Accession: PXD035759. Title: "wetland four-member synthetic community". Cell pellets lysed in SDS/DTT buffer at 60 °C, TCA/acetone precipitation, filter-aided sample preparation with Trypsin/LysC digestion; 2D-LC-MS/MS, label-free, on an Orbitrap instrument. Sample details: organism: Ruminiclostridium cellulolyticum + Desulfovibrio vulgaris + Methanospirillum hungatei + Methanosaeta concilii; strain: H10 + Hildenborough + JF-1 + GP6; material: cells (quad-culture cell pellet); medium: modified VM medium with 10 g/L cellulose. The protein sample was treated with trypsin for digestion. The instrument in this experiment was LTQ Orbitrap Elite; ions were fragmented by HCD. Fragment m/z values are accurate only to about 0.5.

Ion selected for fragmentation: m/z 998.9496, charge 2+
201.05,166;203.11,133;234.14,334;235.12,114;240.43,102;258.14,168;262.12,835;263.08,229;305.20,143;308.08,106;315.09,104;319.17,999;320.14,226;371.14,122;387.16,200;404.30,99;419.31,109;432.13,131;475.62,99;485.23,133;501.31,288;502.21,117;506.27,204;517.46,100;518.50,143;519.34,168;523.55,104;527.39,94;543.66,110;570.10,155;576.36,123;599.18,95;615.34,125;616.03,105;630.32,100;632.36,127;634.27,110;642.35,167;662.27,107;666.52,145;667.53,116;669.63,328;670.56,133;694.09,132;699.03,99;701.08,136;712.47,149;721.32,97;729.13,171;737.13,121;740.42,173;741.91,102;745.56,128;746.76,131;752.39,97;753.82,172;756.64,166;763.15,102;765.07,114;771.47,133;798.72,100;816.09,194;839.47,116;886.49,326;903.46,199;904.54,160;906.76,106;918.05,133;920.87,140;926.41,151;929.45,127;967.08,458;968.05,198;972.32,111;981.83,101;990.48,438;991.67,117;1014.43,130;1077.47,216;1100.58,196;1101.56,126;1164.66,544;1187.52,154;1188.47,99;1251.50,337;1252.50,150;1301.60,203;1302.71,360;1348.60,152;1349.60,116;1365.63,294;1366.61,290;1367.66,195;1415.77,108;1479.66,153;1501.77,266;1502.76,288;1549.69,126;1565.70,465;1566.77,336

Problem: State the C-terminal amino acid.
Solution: Lysine, K.

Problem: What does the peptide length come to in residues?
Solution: 19 residues.

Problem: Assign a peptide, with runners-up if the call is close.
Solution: NFGISLNSSSSSM(ox)YSNGTK (0.99)

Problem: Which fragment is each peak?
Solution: 305.20 -> y3 | 419.31 -> y4 | 506.27 -> y5 | 990.48 -> y9 | 1077.47 -> y10 | 1164.66 -> y11 | 1251.50 -> y12 | 1365.63 -> y13 | 1565.70 -> y15 | 262.12 -> b2 | 319.17 -> b3 | 432.13 -> b4 | 519.34 -> b5 | 632.36 -> b6 | 1348.60 -> y13-NH3 | 501.31 -> b5-H2O | 615.34 -> b6-NH3 | 234.14 -> a2 | 404.30 -> a4 | 903.46 -> y8 or b9-NH3 | 991.67 -> y9 iso1 | 1252.50 -> y12 iso1 | 1349.60 -> y13-NH3 iso1 | 1366.61 -> y13 iso1 | 1566.77 -> y15 iso1